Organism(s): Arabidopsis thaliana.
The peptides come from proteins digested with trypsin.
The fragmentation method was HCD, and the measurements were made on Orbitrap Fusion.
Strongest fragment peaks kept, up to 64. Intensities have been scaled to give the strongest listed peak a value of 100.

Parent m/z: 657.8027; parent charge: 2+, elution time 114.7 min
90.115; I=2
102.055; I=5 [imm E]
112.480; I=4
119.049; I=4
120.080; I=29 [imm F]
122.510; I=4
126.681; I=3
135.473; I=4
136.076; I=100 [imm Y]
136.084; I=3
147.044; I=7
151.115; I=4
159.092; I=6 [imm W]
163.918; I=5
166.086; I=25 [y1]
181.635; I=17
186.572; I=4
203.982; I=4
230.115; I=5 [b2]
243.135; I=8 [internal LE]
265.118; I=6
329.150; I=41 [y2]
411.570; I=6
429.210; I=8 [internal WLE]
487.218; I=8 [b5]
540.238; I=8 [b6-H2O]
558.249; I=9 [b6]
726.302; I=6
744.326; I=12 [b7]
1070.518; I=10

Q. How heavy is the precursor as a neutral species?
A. The neutral mass is 1313.591 Da, from (m/z − 1.00728) × 2.

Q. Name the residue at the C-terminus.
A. Phenylalanine (F).

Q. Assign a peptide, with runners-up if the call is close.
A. TQDAAAWLEYF
How sure: very strong

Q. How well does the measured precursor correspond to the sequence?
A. The error is -1.5 ppm, given a calculated m/z of 657.8037.

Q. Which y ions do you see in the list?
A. y1 and y2.

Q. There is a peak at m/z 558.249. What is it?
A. Ion: b6. m/z: 558.249. Corresponds to the first 6 residues (TQDAAA), charge 1+.

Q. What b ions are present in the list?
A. b2, b5, b6 and b7.